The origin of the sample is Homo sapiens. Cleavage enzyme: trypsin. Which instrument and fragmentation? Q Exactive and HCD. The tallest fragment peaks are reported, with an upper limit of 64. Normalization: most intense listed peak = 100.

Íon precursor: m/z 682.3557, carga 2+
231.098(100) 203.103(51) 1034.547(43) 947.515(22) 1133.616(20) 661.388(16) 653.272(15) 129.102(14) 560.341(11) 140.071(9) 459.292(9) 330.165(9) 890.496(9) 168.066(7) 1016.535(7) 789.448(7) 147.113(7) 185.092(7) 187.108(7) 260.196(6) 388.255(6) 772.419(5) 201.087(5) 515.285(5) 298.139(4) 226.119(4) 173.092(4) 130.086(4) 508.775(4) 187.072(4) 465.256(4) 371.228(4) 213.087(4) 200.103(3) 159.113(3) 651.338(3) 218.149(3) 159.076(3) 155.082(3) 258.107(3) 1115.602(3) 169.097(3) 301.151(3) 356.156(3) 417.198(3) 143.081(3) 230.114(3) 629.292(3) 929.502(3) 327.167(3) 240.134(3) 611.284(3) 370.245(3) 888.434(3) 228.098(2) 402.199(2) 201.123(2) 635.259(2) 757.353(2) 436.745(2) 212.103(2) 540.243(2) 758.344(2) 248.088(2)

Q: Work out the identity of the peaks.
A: 147.113 = y1 | 260.196 = y2 | 388.255 = y3 | 459.292 = y4 | 560.341 = y5 | 661.388 = y6 | 789.448 = y7 | 890.496 = y8 | 947.515 = y9 | 1034.547 = y10 | 1133.616 = y11 | 231.098 = b2 | 330.165 = b3 | 417.198 = b4 | 129.102 = y1-H2O | 130.086 = y1-NH3 | 370.245 = y3-H2O | 371.228 = y3-NH3 | 772.419 = y7-NH3 | 436.745 = y8-H2O++ | 929.502 = y9-H2O | 465.256 = y9-H2O++ | 1016.535 = y10-H2O | 508.775 = y10-H2O++ | 1115.602 = y11-H2O | 213.087 = b2-H2O | 203.103 = a2 | 155.082 = int. TA-H2O | 159.076 = int. GT | 159.113 = int. VS-CO | 169.097 = int. VS-H2O | 173.092 = int. TA | 187.108 = int. VS | 200.103 = int. AQ | 212.103 = int. TQ-H2O | 230.114 = int. TQ | 301.151 = int. TAQ | 402.199 = int. QTTA

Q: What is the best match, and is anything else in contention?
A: TEVSGTQTTAQLK
Confidence: secure
Could also be: nothing close

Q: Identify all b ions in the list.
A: b2, b3 and b4.

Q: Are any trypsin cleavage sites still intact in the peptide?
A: No missed cleavages.

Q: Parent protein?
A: Neuronal cell adhesion molecule (NRCAM, Q92823), residues 698 to 710.